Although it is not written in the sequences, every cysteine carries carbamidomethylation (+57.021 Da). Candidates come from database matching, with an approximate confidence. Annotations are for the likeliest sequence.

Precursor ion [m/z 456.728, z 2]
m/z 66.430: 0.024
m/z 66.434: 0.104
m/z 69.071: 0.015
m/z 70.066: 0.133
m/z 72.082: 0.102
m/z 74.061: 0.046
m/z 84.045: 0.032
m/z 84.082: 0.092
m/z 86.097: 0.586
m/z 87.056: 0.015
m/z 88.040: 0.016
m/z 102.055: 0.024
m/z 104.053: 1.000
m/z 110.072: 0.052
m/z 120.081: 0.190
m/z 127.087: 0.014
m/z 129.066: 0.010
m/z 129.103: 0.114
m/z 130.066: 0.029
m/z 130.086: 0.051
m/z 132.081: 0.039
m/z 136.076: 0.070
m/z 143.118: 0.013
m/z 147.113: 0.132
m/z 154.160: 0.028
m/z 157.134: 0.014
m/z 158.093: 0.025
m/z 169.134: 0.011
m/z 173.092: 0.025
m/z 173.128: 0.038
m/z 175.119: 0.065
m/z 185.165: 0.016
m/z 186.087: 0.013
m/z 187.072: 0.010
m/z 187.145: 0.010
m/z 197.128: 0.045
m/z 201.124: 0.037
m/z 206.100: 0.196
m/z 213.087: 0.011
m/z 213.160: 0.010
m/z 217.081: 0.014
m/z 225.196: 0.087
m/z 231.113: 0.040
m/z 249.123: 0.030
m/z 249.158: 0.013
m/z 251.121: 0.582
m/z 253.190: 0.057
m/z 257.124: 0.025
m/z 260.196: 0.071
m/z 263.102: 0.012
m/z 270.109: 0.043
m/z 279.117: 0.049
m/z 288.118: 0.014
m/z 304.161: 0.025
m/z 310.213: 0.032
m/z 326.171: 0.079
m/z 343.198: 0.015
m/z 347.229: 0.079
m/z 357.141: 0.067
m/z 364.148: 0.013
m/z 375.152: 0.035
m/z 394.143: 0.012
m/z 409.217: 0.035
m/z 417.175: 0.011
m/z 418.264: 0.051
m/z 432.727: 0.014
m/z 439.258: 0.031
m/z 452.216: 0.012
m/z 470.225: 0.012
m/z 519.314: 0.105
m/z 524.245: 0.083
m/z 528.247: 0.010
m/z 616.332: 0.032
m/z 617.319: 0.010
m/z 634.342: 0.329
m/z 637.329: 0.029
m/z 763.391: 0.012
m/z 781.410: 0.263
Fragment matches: [(147.11, "y1 +K"), (260.20, "y2 +L"), (347.23, "y3 +S"), (418.26, "y4 +A"), (519.31, "y5 +T"), (634.34, "y6 +D"), (781.41, "y7 +F"), (279.12, "b2 +MF"), (394.14, "b3 +D"), (129.10, "y1-H2O"), (130.09, "y1-NH3"), (201.12, "y4-NH3²⁺"), (616.33, "y6-H2O"), (617.32, "y6-NH3"), (251.12, "a2"), (173.09, "internal-TA"), (217.08, "internal-DT"), (263.10, "internal-FD"), (270.11, "internal-DTA-H2O"), (288.12, "internal-DTA"), (364.15, "internal-FDT"), (375.15, "internal-DTAS"), (74.06, "immonium T"), (84.08, "immonium K-NH3"), (86.10, "immonium L/I"), (88.04, "immonium D"), (104.05, "immonium M"), (120.08, "immonium F")]
Best match: MFDTASLK (confidence 99%)
Mods: none
Chemical formula: C40H65N9O13S
Neutral mass: 911.441 Da

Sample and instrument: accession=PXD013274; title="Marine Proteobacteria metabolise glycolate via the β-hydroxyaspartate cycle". Sample from Paracoccus denitrificans PD1222. Recorded for this sample: strain: PD1222; material: cells; time: mid-exponential phase; extract: SDS lysate, tryptic peptides (SP3). For digestion, trypsin was used. Acquisition instrument: Q Exactive.